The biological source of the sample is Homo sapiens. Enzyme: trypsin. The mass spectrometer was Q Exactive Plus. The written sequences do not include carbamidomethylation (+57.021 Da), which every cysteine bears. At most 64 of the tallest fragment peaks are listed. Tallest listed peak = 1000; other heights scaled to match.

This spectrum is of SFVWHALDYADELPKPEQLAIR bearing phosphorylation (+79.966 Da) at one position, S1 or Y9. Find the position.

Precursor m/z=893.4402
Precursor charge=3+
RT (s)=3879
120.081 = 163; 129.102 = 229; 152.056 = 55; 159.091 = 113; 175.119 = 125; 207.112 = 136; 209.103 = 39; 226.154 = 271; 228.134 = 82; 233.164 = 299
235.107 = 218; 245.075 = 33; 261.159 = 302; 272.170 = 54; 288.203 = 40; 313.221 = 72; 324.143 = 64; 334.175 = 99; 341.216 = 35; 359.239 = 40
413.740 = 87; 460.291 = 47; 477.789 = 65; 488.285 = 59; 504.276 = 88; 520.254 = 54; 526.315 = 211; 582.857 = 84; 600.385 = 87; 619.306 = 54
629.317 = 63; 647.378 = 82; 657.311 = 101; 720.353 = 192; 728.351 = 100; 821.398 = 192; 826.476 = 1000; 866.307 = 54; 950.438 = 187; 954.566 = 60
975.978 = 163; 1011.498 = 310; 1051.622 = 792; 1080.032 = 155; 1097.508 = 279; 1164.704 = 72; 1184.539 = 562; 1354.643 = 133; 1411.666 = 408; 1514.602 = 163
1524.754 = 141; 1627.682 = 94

The peptide is SFVWHALDY[+79.9663]ADELPKPEQLAIR, with the modification on Y9. A modification at Y9 accounts for b2+ at 235.107, y16++ at 975.978 and y17++ at 1011.498, whereas one at S1 does not.

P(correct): 0.99
Matched peaks:
120.08 immonium F
159.09 immonium W
175.12 y1+
207.11 a2+
209.10 internal HA
226.15 internal PK
235.11 b2+
245.08 internal DE
288.20 y2+
324.14 internal WH
334.18 b3+
359.24 y3+
413.74 y7++
477.79 y8++
520.25 b4+
526.32 y9++
582.86 y10++
600.39 y5+
629.32 a5+
647.38 y11++
657.31 b5+
728.35 b6+
826.48 y7+
954.57 y8+
975.98 y16++
1011.50 y17++
1051.62 y9+
1080.03 y18++
1164.70 y10+
1514.60 b12+
1627.68 b13+
Probably mixed in: LFIGGLSFETTDESLR, charge 2, m/z 892.95; its peaks: b2+ 261.16, b5+ 488.29, y4+ 504.28, y5+ 619.31, y6+ 720.35, y7+ 821.40, y8+ 950.44, y9+ 1097.51, y10+ 1184.54, y12+ 1354.64, y13+ 1411.67, y14+ 1524.75